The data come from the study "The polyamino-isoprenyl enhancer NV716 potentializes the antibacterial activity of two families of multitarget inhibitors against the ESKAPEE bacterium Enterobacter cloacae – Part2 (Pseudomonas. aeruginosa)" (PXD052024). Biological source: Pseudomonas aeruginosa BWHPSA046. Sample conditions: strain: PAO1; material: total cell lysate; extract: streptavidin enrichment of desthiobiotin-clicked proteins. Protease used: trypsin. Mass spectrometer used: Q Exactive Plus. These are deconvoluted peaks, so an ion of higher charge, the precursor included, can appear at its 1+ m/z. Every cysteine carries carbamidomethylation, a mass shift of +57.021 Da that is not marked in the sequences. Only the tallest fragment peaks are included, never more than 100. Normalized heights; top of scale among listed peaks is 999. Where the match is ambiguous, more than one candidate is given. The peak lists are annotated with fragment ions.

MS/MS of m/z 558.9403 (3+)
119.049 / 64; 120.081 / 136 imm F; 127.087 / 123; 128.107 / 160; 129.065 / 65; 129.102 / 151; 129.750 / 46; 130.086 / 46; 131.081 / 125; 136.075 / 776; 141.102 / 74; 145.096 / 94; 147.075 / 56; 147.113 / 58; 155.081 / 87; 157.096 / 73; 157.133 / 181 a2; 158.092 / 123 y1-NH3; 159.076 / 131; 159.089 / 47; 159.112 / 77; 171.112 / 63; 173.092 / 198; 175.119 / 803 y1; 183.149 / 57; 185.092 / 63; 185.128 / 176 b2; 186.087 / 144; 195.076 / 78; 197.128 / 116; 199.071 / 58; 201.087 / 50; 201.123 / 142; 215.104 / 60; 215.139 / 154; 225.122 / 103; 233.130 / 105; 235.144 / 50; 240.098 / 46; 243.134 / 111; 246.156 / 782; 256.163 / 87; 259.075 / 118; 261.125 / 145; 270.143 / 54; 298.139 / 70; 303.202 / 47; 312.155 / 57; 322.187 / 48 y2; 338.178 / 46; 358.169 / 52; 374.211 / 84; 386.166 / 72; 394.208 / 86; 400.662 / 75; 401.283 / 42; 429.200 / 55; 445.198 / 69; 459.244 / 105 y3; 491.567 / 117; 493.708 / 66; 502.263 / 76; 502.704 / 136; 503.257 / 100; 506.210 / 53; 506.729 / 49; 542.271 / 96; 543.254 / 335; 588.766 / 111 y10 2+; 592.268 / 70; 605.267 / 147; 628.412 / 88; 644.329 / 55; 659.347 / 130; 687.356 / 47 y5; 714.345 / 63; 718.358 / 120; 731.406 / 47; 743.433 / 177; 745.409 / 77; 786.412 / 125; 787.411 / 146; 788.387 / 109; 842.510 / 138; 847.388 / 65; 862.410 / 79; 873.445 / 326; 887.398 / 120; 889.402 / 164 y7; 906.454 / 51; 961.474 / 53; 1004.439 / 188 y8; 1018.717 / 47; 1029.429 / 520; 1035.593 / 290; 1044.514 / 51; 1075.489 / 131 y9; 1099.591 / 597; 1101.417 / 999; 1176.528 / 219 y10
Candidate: LAQSVTADSDEVHFR
Probability: 99%
PTMs: none
Formula: C71H111N21O26
Error: -1.1 ppm
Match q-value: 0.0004
Organism: Pseudomonas aeruginosa
Neutral mass: 1673.799 Da